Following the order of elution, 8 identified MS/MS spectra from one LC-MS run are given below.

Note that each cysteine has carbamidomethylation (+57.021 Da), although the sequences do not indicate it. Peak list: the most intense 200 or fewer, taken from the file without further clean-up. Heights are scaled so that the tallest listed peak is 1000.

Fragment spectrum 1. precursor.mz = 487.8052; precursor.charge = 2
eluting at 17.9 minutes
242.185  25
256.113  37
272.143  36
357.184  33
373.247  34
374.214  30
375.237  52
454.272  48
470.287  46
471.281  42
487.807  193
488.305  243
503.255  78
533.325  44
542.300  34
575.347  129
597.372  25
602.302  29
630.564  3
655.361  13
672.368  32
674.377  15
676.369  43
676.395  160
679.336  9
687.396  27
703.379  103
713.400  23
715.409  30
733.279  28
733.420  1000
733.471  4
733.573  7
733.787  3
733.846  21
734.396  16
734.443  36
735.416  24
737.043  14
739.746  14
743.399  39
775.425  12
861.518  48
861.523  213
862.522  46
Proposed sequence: IKGTSLSIR - 99%
Monoisotopic mass: 973.5920 Da
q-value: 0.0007
Taxon: Bos taurus
Measured neutral mass: 973.596 Da
Identified fragments: y3 = 375.237, y5 = 575.347, y6 = 676.395, y7 = 733.420, y8 = 861.518, b2 = 242.185, b7 = 687.396, y4-17 = 471.281, y7-18 = 715.409, y8 M+1 = 862.522

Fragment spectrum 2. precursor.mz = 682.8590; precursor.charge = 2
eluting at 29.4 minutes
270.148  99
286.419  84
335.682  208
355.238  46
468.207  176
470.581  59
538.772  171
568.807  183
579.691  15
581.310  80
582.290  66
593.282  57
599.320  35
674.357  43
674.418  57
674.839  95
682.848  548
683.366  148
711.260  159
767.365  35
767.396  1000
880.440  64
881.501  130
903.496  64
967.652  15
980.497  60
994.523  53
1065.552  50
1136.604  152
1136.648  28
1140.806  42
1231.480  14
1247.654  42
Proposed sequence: EVAANLPHVMQR - 90%
Monoisotopic mass: 1363.7031 Da
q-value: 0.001
Taxon: Chlamydomonas reinhardtii
Measured neutral mass: 1363.703 Da
Identified fragments: y6 = 767.396, y8 = 994.523, y9 = 1065.552, y10 = 1136.604, y10^2 = 568.807, b5-17 = 468.207, p-17^2 = 674.357, int PHVMQ = 593.282

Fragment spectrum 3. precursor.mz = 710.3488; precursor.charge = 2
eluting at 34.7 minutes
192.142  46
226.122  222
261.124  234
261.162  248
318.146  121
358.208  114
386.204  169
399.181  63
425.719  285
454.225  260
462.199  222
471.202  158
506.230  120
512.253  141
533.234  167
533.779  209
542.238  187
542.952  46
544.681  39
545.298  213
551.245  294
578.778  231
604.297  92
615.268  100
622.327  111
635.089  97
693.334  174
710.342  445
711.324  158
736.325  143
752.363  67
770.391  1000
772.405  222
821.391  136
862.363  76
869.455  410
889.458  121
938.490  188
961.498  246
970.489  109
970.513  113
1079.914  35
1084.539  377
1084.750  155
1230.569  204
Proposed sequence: ATYNTVPEWPNK - 90%
Monoisotopic mass: 1418.6830 Da
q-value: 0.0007
Measured neutral mass: 1418.683 Da
Identified fragments: y3 = 358.208, y6 = 770.391, y7 = 869.455, y8 = 970.489, y9 = 1084.539, b5 = 551.245, y6-18 = 752.363, y9-18^2 = 533.779, y10-17 = 1230.569, b3-18 = 318.146, b5-18 = 533.234, int VPEW = 512.253

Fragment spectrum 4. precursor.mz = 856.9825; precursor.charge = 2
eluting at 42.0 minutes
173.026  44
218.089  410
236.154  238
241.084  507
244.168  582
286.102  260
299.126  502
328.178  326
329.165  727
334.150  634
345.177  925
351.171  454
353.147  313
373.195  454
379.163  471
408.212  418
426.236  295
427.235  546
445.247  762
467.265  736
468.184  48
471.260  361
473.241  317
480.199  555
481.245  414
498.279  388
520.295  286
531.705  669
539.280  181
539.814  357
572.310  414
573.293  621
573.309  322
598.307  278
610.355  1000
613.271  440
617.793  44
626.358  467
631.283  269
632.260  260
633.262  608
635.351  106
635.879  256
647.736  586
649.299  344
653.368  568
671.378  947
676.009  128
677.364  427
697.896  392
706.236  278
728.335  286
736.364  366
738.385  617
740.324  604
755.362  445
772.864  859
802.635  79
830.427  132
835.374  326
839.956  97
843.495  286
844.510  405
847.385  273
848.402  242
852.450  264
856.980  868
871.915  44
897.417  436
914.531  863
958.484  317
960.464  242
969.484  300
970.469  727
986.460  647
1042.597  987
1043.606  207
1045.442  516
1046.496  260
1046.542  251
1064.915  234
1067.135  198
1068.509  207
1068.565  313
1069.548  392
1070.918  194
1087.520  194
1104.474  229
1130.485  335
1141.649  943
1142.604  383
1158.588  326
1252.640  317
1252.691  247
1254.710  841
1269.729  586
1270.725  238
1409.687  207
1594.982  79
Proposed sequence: VTGSVQVQATNLTLGPK - 90%
Monoisotopic mass: 1711.9468 Da
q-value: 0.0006
Taxon: Chlamydomonas reinhardtii
Measured neutral mass: 1711.950 Da
Identified fragments: y2 = 244.168, y8 = 843.495, y9 = 914.531, y10 = 1042.597, y11 = 1141.649, y12 = 1269.729, y12^2 = 635.351, b4 = 345.177, b6 = 572.310, b7 = 671.378, y12-17 = 1252.691, y12-18^2 = 626.358, b5-18 = 426.236, b7-18 = 653.368, b9-18 = 852.450, p^2 = 856.980, int QVQA = 427.235, b6 M+1 = 573.309, y10 M+1 = 1043.606, y12 M+1 = 1270.725

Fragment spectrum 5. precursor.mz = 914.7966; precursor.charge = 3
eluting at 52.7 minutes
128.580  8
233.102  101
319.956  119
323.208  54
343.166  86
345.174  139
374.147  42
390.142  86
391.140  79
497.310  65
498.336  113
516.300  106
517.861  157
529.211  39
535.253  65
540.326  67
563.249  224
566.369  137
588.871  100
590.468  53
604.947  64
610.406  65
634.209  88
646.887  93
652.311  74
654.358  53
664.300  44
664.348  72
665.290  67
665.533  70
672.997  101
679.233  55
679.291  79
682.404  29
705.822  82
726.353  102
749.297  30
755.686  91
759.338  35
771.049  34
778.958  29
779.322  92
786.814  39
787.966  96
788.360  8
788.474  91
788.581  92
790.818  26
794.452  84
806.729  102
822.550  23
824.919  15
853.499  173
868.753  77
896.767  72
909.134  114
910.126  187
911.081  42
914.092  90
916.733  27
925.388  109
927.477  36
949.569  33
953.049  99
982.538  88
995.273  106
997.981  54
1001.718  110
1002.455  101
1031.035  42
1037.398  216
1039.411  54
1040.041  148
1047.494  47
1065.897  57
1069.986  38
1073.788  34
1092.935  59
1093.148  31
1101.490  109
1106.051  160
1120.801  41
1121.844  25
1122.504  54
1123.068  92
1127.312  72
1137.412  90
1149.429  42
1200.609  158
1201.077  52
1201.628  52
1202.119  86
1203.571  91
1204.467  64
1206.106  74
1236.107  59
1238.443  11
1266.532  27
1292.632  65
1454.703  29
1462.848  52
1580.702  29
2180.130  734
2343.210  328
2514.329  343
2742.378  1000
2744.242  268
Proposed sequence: DNLGYTDEEMSPVDVKEPILPKPR - 99%
Monoisotopic mass: 2741.3582 Da
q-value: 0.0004
Taxon: Chlamydomonas reinhardtii
Measured neutral mass: 2741.368 Da
Identified fragments: y4 = 497.310, y5 = 610.406, y8 = 949.569, y10^2 = 588.871, y14^2 = 787.966, y15^2 = 853.499, y17^2 = 982.538, y18^2 = 1040.041, y19 = 2180.130, y20 = 2343.210, y21^2 = 1200.609, b3 = 343.166, b5 = 563.249, b6 = 664.300, b7 = 779.322, b9 = 1037.398, b22^2 = 1236.107, y14-18^2 = 778.958, y18-18^2 = 1031.035, b11-17 = 1238.443, a5 = 535.253, p-17^3 = 909.134, p = 2742.378, int PKP = 323.208, y14^2 M+1 = 788.474

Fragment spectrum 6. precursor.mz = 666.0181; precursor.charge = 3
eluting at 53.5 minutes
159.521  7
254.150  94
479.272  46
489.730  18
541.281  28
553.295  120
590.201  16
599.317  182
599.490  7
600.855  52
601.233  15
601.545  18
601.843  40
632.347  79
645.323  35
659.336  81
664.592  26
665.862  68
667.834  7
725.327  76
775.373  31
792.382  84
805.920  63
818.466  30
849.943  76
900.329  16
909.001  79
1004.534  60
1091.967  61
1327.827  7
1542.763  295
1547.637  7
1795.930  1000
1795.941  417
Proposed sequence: TVPGVPQPDTWTEVVDKK - 90%
Monoisotopic mass: 1995.0313 Da
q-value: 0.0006
Taxon: Chlamydomonas reinhardtii
Measured neutral mass: 1995.032 Da
Identified fragments: y7 = 818.466, y8 = 1004.534, y9^2 = 553.295, y11^2 = 659.336, y13 = 1542.763, y15^2 = 849.943, y16 = 1795.930, int VPG = 254.150, int PQPDTW = 725.327

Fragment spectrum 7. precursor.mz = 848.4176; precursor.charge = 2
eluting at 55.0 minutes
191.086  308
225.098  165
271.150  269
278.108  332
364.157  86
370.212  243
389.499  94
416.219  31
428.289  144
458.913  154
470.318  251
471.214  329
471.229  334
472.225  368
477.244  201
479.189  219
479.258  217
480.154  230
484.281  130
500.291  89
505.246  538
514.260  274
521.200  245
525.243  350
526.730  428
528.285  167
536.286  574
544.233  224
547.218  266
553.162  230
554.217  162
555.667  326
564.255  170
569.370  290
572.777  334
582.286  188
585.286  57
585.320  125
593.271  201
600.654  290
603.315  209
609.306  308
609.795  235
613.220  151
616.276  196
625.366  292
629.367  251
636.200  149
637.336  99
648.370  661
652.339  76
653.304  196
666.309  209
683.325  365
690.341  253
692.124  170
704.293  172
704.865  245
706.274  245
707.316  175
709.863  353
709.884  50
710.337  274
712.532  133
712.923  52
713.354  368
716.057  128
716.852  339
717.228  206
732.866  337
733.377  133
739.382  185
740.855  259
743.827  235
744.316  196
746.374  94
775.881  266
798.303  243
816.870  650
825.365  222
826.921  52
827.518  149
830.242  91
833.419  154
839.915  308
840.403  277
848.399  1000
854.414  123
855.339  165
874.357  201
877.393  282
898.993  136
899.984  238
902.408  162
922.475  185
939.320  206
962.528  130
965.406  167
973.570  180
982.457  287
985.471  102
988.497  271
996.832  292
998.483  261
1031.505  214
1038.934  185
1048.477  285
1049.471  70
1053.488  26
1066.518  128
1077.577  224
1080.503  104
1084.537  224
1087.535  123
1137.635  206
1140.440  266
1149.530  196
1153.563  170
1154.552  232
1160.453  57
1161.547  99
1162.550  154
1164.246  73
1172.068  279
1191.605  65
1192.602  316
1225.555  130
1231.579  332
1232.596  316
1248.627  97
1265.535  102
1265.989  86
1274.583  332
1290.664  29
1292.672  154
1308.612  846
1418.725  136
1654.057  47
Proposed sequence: YNQVDNKGELFGVNV - 85%; or anything else - 15%
Monoisotopic mass: 1694.8264 Da
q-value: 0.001
Taxon: Chlamydomonas reinhardtii
Measured neutral mass: 1694.821 Da
Identified fragments: y6 = 648.370, y9 = 962.528, y11 = 1191.605, y12 = 1290.664, y13 = 1418.725, y13^2 = 709.863, b2 = 278.108, b4 = 505.246, b9 = 1048.477, b10 = 1161.547, b11 = 1308.612, b12^2 = 683.325, b13^2 = 732.866, y12-17^2 = 637.336, b8-17 = 902.408, b10-17^2 = 572.777, a4 = 477.244, p-17^2 = 839.915

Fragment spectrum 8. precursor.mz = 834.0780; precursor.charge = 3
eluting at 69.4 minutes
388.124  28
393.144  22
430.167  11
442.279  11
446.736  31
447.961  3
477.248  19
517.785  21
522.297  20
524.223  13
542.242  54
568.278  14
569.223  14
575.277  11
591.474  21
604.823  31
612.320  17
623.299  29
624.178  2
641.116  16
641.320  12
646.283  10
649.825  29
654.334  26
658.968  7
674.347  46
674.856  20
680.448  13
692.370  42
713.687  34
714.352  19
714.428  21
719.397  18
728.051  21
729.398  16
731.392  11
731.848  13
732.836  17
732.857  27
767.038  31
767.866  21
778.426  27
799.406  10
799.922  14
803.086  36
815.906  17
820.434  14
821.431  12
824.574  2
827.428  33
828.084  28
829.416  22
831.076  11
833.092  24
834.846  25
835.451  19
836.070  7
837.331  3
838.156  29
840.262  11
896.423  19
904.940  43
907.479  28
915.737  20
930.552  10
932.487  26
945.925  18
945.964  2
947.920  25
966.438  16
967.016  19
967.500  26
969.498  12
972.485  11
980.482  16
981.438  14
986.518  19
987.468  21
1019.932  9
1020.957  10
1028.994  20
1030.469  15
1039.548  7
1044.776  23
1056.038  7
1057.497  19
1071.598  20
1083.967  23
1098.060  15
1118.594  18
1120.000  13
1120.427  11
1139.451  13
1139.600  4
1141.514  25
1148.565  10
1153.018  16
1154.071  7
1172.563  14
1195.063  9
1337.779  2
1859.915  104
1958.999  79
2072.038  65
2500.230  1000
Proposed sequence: (pyro)-QTSELVFDHLHATAFQYSPLGR - 90%
Monoisotopic mass: 2499.2183 Da
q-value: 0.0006
Taxon: Chlamydomonas reinhardtii
Measured neutral mass: 2499.212 Da
Identified fragments: y4 = 442.279, y6 = 692.370, y7 = 820.434, y8 = 967.500, y10 = 1139.600, y12^2 = 674.347, y14^2 = 799.406, y16 = 1859.915, y17 = 1958.999, y18 = 2072.038, b5 = 542.242, b6 = 641.320, b13^2 = 731.848, b16^2 = 904.940, b6-18 = 623.299, b10-18^2 = 568.278, b16-17^2 = 896.423, p-18^3 = 828.084, p = 2500.230, y7 M+1 = 821.431

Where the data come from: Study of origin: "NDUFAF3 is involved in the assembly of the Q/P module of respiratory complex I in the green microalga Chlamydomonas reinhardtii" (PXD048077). The biological material was derived from Chlamydomonas reinhardtii. Sample details: material: purified mitochondria; extract: immunoprecipitation eluate. The enzyme used for digestion was trypsin. MS used: Q Exactive.